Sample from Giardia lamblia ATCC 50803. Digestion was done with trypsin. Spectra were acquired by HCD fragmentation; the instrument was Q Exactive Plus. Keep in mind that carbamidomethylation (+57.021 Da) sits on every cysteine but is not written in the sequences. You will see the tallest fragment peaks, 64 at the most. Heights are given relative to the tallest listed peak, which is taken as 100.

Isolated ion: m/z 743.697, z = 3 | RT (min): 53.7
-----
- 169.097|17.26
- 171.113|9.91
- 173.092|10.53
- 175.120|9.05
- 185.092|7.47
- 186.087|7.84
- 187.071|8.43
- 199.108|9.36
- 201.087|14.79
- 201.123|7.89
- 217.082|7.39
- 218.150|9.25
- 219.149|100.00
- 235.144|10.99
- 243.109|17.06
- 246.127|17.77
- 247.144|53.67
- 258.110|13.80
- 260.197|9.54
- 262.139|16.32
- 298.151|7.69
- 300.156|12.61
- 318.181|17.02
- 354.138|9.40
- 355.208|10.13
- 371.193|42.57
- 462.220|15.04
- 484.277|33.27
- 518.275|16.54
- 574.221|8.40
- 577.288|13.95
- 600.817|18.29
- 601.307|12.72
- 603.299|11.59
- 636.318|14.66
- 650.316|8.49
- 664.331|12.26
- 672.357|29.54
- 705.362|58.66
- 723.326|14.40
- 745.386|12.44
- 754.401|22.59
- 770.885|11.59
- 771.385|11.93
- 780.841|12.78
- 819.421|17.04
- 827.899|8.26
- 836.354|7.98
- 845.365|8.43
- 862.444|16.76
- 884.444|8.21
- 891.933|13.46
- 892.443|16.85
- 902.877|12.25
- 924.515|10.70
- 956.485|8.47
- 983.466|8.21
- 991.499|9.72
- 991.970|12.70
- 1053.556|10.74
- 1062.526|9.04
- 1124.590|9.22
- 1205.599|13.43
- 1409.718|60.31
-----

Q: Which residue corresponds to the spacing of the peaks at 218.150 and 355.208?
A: Subtraction gives 137.058, which matches the residue mass of histidine (H) (137.059).

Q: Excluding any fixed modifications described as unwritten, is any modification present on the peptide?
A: No, none to report.

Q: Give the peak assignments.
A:
y2 218.150
y3 355.208
y4 518.275
y6 754.401
y8 924.515
y9 1053.556
y10 1124.590
y13 1409.718
y13^2 705.362
y14^2 770.885
y15^2 827.899
y17^2 891.933
y19^2 991.970
b2 247.144
b3 318.181
y2-NH3 201.123
y19-NH3^2 983.466
a2 219.149
internal VA 171.113
internal TA 173.092
internal PS 185.092
internal AN 186.087
internal EG 187.071
internal AE 201.087
internal GAN 243.109
internal AEG 258.110
internal VAE 300.156
internal AEAV 371.193
y14^2 13C 771.385

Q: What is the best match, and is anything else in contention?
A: FVAEGANMPSTAEAVHVYHAK - secure

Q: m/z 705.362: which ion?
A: It is y13^2 at m/z 705.362: the last 13 residues (PSTAEAVHVYHAK), charge 2+.

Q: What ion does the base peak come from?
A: The identity of the m/z 219.149 peak is a2: the first 2 residues (FV), charge 1+, minus CO.

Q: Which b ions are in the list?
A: b2 and b3.

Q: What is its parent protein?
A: NADP-specific glutamate dehydrogenase (P28724, Giardia intestinalis), residues 343 to 363 (not unique: other genes encoding it, 3).